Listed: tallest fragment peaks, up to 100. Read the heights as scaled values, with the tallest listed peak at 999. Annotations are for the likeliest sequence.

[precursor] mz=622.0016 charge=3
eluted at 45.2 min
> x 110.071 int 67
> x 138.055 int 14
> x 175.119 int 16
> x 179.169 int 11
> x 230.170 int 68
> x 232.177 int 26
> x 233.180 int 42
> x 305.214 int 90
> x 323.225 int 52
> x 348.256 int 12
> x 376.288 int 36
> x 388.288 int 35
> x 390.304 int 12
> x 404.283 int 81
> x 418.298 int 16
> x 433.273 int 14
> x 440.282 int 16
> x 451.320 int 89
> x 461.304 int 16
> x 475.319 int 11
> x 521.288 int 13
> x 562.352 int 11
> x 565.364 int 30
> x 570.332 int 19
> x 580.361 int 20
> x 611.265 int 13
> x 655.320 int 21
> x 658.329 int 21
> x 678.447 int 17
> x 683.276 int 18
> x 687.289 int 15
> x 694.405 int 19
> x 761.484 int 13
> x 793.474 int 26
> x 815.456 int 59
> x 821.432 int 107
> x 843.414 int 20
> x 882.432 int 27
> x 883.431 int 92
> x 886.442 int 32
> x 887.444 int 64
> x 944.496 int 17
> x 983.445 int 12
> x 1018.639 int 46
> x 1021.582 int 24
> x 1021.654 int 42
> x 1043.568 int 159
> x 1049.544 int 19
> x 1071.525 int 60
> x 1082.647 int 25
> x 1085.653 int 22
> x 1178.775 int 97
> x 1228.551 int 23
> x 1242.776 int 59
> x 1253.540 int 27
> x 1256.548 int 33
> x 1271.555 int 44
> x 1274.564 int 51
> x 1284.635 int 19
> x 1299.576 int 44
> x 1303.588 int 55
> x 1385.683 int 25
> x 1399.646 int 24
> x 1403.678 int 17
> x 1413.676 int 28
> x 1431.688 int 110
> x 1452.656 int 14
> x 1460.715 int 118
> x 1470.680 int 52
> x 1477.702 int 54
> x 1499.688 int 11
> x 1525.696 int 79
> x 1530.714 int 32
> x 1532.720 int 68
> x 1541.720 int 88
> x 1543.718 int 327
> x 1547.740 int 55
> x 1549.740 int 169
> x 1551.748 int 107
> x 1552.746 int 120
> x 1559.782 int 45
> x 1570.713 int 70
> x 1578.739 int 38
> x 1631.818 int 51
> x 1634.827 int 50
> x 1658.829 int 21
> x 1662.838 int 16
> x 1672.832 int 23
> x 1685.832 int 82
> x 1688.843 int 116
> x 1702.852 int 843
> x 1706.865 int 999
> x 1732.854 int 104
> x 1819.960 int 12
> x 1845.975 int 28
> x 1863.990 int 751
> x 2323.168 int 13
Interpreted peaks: 451.320 y1 +K(tmtpro), 580.361 y2 +E, 694.405 y3 +N, 793.474 y4 +V, 944.496 y5 +E(na), 1043.568 y6 +V, 1460.715 y11, 404.283 b1 +(tmtpro)-V, 461.304 b2 +G, 821.432 b6, 1071.525 b8 +VE(na), 1284.635 b10 +VN, 1413.676 b11 +E, 562.352 y2-H2O, 1385.683 y10-H2O, 376.288 a1, 1863.990 p, 305.214 intact tag
Leading candidate: (tmtpro)-VGGTSDVEVNEK(tmtpro) and a sodium ion in place of a proton (+21.982 Da), position not fixed by the fragments
Probability correct: 40%
Alternatives: anything else, probability 60%

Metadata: Species sampled: Rattus norvegicus. Experimental condition: material: hippocampus; time: aged (70 weeks old at start); tmt mix: ethanol gavage and water gavage rats; fraction: 18. The proteins had been digested by trypsin. Recorded on Q Exactive HF.